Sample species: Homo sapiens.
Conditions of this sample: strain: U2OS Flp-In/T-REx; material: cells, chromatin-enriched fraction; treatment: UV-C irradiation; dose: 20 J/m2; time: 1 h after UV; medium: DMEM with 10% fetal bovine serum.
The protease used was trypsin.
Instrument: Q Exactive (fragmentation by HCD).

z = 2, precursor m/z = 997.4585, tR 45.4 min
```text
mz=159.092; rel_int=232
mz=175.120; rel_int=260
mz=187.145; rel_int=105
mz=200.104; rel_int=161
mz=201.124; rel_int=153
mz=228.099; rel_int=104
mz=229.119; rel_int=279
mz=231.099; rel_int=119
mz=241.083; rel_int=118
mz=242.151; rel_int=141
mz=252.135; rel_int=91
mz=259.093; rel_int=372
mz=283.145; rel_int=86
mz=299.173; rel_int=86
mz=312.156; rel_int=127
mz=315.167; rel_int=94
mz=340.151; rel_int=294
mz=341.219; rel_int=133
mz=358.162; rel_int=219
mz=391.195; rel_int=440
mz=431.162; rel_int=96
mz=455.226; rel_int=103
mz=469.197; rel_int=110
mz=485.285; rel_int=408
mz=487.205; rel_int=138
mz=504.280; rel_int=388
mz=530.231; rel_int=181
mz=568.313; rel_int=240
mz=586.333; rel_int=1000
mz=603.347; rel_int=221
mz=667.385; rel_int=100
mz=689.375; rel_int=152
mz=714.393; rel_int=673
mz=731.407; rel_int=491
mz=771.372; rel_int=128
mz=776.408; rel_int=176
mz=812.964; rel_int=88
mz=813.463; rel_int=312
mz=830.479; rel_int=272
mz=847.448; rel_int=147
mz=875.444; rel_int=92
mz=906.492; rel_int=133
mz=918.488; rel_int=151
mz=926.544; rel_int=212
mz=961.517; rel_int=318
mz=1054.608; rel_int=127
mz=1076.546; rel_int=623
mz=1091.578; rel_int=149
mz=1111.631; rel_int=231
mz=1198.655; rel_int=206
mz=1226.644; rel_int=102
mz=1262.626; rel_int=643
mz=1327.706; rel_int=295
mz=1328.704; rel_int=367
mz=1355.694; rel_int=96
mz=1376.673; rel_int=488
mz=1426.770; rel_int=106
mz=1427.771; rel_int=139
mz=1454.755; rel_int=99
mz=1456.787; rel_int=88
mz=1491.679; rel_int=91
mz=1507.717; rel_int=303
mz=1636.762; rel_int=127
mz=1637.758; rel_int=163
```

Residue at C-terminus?
Residue: arginine (R).

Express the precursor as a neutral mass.
Taking the proton mass 1.00728 off the m/z and then multiplying by 2 gives 1992.902 Da.

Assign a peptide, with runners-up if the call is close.
EEVEMNWDMVQVLSER
Posterior probability: 0.99

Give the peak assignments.
159.092	imm. W
175.120	y1+
201.124	internal-LS
229.119	internal-EV
231.099	a2+
241.083	b2-H2O+
259.093	b2+
340.151	b3-H2O+
341.219	internal-QVL
358.162	b3+
391.195	y3+
469.197	b4-H2O+
487.205	b4+
504.280	y4+
603.347	y5+
731.407	y6+
830.479	y7+
961.517	y8+
1076.546	y9+
1262.626	y10+
1376.673	y11+
1507.717	y12+
1636.762	y13+
1637.758	y13+ 13C

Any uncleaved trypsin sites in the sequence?
None were missed.

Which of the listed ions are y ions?
y1, y3, y4, y5, y6, y7, y8, y9, y10, y11, y12 and y13.